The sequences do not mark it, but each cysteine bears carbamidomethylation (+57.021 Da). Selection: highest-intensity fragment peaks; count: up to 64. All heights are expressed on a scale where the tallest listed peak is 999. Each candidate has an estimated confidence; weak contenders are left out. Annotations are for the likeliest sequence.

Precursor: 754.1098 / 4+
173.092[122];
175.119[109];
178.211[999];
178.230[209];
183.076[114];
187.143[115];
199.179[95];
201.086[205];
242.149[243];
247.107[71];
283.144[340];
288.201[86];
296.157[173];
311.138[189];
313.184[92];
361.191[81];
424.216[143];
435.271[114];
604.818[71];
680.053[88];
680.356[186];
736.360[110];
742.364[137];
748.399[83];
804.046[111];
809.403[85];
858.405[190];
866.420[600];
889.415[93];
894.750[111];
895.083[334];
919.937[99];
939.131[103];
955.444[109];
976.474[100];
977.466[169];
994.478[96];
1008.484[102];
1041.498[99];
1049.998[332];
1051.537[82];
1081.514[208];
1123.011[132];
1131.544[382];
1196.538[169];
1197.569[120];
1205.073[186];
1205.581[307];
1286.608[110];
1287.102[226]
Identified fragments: {"y7": 866.420, "y17++": 1131.544, "int. YF-CO": 283.144, "y16++": 1049.998, "y18++ isotope": 1205.581, "int. LQ": 242.149, "y19++ isotope": 1287.102, "y9": 1081.514, "b2": 201.086, "int. YF": 311.138, "y18++": 1205.073, "y5": 680.356, "b3-H2O": 296.157, "y10": 1196.538, "y8-NH3": 977.466, "b4-H2O": 424.216, "y17-NH3++": 1123.011, "a2": 173.092, "b2-H2O": 183.076, "y3": 435.271, "y19++": 1286.608, "y1": 175.119, "y15++": 976.474, "y16-NH3++": 1041.498, "y14++": 919.937, "y8": 994.478, "y2": 288.201, "y6": 809.403}
Proposed peptide: EALQYFYFLRDEK[GG]DSQGENMFLR [0.99]
Mods: a diglycine remnant of ubiquitin on K13; Molecular formula: C135H197N35O42S; Calculated monoisotopic mass: 3012.4076 Da; Error: +0.8 ppm; Backbone bonds with an ion: 16 of 22; Source protein: Nuclear pore complex protein Nup93 (NUP93, Q8N1F7); Position in protein: 546-568; Protein's organism: Homo sapiens

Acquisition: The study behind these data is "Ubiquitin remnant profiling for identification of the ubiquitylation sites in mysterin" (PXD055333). Species of origin: Homo sapiens. Experimental condition: strain: HEK293T; material: cells; genotype: mysterin RING finger and RZ finger mutant (H4014N/H4509A) overexpression; extract: K-ε-GG ubiquitin remnant peptide enrichment. Protease used: trypsin. Mass spectrometer Orbitrap Fusion Lumos, fragmentation HCD.